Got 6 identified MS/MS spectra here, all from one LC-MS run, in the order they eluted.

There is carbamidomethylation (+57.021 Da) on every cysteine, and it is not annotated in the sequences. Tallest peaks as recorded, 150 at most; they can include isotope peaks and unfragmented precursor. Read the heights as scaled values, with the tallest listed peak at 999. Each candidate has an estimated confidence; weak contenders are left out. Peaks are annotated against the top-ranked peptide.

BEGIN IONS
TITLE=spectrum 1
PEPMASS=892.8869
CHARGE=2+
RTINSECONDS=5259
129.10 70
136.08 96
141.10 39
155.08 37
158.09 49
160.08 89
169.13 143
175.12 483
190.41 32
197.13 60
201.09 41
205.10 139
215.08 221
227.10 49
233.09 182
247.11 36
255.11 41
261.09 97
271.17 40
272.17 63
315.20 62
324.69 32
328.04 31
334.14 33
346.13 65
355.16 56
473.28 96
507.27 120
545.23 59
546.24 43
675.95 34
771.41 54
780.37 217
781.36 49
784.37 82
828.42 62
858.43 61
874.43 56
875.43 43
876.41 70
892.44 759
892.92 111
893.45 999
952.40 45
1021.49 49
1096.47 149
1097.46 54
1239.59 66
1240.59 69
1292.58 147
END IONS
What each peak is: y1-NH3 at 158.09, int. PV-CO at 169.13, y1 at 175.12, int. PV at 197.13, a2 at 205.10, b2-H2O at 215.08, int. EP at 227.10, b2 at 233.09, int. ME at 261.09, b3-H2O at 346.13, y5 at 507.27, y8 at 780.37, y8 isotope at 781.36, y10 at 952.40, y12 at 1096.47, y14 at 1292.58
Match: MTMEPVGSGDGSEGAGFR (fairly confident, 90%)
Mass error: +4.9 ppm
Explained intensity: 38%
Order not shown by the fragments: M1-T2, M3-E4, P5-V6, G7-S8, G9-D10, G11-E13, G14-F17

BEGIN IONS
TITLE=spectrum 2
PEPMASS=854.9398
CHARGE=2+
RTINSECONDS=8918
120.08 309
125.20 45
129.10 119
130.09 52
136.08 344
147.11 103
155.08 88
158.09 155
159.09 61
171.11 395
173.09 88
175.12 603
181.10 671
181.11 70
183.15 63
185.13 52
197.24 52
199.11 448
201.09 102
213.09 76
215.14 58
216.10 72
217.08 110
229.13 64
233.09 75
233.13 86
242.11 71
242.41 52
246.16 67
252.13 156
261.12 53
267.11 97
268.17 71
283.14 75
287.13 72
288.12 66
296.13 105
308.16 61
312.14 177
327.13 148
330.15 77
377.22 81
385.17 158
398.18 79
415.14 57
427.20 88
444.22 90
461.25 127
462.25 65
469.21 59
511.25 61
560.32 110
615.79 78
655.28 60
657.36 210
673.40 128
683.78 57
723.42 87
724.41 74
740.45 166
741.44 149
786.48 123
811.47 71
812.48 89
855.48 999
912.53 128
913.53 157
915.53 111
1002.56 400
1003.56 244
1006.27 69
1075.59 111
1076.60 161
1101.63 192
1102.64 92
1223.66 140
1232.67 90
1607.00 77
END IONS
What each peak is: immonium Y at 136.08, y1-NH3 at 158.09, y1 at 175.12, y2-NH3 at 229.13, y2 at 246.16, int. SQA at 287.13, int. PTM-H2O at 312.14, int. PTM at 330.15, y4-NH3 at 444.22, y4 at 461.25, y4 isotope at 462.25, y5 at 560.32, y6 at 673.40, y7 at 786.48, y8 at 915.53, y9 at 1002.56, y9 isotope at 1003.56, y10 at 1101.63, y11 at 1232.67
Match: YDPTMVSEILVSQAR (confident, 99%)
Mass error: +8.7 ppm
Explained intensity: 30%
Order not shown by the fragments: Y1-T4, S12-Q13

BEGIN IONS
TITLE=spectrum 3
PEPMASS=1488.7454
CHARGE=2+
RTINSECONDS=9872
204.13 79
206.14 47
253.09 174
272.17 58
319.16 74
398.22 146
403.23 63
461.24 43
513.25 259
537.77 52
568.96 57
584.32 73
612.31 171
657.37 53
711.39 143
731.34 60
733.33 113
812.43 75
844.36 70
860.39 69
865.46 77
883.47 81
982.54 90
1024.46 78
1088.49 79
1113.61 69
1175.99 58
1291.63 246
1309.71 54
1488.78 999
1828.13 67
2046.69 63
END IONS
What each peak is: y2 at 204.13, int. HD at 253.09, y3 at 319.16, b3 at 398.22, b4 at 513.25, a5 at 584.32, b5 at 612.31, b6 at 711.39, y7 at 733.33, b7 at 812.43, y8-NH3 at 844.36, b8-H2O at 865.46, b8 at 883.47, b9 at 982.54, y9 at 1024.46, y12 at 1291.63, b12 at 1309.71
Match: FLHDVVTAVQQATGFAPGLYQGDELDGK (fairly confident, 90%)
Mass error: +3.3 ppm
Explained intensity: 52%
Order not shown by the fragments: F1-H3, Q10-A12, T13-A16, P17-L19, Y20-Q21, G22-L25, G27-K28

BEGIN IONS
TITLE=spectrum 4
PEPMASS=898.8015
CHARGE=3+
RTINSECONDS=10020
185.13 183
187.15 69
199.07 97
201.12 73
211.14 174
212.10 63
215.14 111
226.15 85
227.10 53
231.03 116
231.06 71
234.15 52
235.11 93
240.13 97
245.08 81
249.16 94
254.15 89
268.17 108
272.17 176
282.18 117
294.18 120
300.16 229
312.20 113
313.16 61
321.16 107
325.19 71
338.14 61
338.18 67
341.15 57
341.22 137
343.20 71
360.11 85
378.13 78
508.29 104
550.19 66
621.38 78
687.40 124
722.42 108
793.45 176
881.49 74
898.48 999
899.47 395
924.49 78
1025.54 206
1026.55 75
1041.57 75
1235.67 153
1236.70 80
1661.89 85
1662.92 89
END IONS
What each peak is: b2 at 185.13, b3 at 300.16, y2-NH3 at 321.16, y2 at 338.18, int. DDE at 360.11, int. DFD at 378.13, y4 at 508.29, y5 at 621.38, y6 at 722.42, y7 at 793.45, y8 at 924.49, y9 at 1025.54, y9 isotope at 1026.55, y11 at 1235.67, y15 at 1661.89
Match: LADFDDEVKPLSEPITMATIGIYR (fairly confident, 90%)
Mass error: +7.6 ppm
Explained intensity: 29%
Order not shown by the fragments: L1-A2, F4-K9, P10-E13, P14-I15, G21-I22, Y23-R24

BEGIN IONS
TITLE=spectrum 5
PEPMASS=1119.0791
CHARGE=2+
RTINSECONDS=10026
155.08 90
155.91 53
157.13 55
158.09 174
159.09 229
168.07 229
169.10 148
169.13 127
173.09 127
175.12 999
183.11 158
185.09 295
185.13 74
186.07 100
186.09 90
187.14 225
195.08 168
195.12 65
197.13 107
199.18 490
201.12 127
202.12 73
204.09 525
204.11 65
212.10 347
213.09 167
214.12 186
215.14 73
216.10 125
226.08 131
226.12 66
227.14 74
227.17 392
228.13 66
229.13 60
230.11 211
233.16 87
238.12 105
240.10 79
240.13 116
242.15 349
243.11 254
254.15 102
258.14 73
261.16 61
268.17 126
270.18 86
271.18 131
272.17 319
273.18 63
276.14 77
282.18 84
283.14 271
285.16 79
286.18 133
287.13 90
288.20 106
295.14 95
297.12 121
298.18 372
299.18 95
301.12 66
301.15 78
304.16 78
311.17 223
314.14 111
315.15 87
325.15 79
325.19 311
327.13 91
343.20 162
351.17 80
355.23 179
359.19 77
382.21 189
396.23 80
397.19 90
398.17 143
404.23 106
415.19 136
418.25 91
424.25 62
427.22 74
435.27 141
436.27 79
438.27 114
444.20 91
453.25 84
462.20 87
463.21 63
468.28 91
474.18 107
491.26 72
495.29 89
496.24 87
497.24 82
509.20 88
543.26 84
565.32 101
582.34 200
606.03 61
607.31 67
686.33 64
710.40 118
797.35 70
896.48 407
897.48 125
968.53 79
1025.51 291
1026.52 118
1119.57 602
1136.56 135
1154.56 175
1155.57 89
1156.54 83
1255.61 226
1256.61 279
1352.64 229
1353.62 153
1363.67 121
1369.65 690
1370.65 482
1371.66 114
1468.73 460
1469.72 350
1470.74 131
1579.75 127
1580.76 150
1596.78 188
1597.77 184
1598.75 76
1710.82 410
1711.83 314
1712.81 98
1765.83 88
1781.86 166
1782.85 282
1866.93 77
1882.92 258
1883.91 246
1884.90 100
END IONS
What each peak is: int. TA-H2O at 155.08, y1-NH3 at 158.09, immonium W at 159.09, int. TA at 173.09, y1 at 175.12, int. AN at 186.09, a2 at 199.18, int. QT-CO at 202.12, int. QT-H2O at 212.10, int. VN at 214.12, int. NT at 216.10, b2 at 227.17, int. QV at 228.13, int. QT at 230.11, int. FL-CO at 233.16, int. LQ at 242.15, int. NQ at 243.11, int. FL at 261.16, y2-NH3 at 271.18, int. QF at 276.14, int. QTA-H2O at 283.14, int. TAN at 287.13, y2 at 288.20, int. FF at 295.14, int. QTA at 301.15, int. ANQ at 314.14, int. WQ at 315.15, int. LQT-H2O at 325.19, int. LQT at 343.20, b3 at 355.23, int. QTAN at 415.19, y3-NH3 at 418.25, y3 at 435.27, y3 isotope at 436.27, b4-H2O at 438.27, int. NTEE at 474.18, y4-NH3 at 565.32, y4 at 582.34, y5 at 710.40, y6 at 896.48, y6 isotope at 897.48, y7 at 1025.51, y7 isotope at 1026.52, y8-H2O at 1136.56, y8 at 1154.56, y8 isotope at 1155.57, y9 at 1255.61, y9 isotope at 1256.61, y10-NH3 at 1352.64, y10 at 1369.65, y10 isotope at 1370.65, y10 2nd isotope at 1371.66, y11 at 1468.73, y11 isotope at 1469.72, y12-NH3 at 1579.75, y12-NH3 isotope at 1580.76, y12 at 1596.78, y12 isotope at 1597.77, y13 at 1710.82, y13 isotope at 1711.83, y14 at 1781.86, y14 isotope at 1782.85, y15 at 1882.92, y15 isotope at 1883.91, y15 2nd isotope at 1884.90
Match: ILQTANQVNTEEWQFFLR (confident, 99%)
Mass error: +7.1 ppm
Explained intensity: 60%
Order not shown by the fragments: none

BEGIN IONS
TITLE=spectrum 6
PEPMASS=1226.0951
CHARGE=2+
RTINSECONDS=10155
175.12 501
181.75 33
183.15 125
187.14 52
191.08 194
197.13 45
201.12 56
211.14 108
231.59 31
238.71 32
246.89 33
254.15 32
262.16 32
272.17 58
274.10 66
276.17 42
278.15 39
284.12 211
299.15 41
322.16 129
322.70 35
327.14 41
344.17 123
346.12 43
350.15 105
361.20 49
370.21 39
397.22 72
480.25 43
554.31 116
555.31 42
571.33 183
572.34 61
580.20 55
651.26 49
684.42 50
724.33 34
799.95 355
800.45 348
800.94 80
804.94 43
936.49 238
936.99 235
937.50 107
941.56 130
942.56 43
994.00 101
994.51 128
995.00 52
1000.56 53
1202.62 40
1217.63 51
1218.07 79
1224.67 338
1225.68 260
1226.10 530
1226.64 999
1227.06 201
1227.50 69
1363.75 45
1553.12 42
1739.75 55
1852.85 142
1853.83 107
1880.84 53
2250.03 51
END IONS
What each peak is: y1 at 175.12, int. LP-CO at 183.15, int. SL at 201.12, int. LP at 211.14, int. DAS at 274.10, int. PGE at 284.12, a2 at 322.16, y2-NH3 at 344.17, b2 at 350.15, y2 at 361.20, y4-NH3 at 554.31, y4-NH3 isotope at 555.31, y4 at 571.33, y4 isotope at 572.34, b4 at 580.20, y5 at 684.42, y14^2 at 799.95, y14^2 isotope at 800.45, y14^2 2nd isotope at 800.94, y17^2 at 936.49, y17^2 isotope at 936.99, y17^2 2nd isotope at 937.50, y8 at 941.56, y8 isotope at 942.56, y18^2 at 994.00, y18^2 isotope at 994.51, y18^2 2nd isotope at 995.00, precursor^2 at 1226.10, y12-NH3 at 1363.75, a17 at 1852.85, b17 at 1880.84
Match: YWDDASDAFRPGEGSLLPLWR (fairly confident, 90%)
Mass error: +4.1 ppm
Explained intensity: 57%
Order not shown by the fragments: Y1-W2, A5-D7, A8-E13, G14-L16, P18-L19

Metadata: Organism of origin: Chlamydomonas reinhardtii. Experimental condition: strain: M32; genotype: wild type; material: isolated cilia. The protease here was trypsin. Spectra were acquired by HCD fragmentation; the instrument was Q Exactive HF.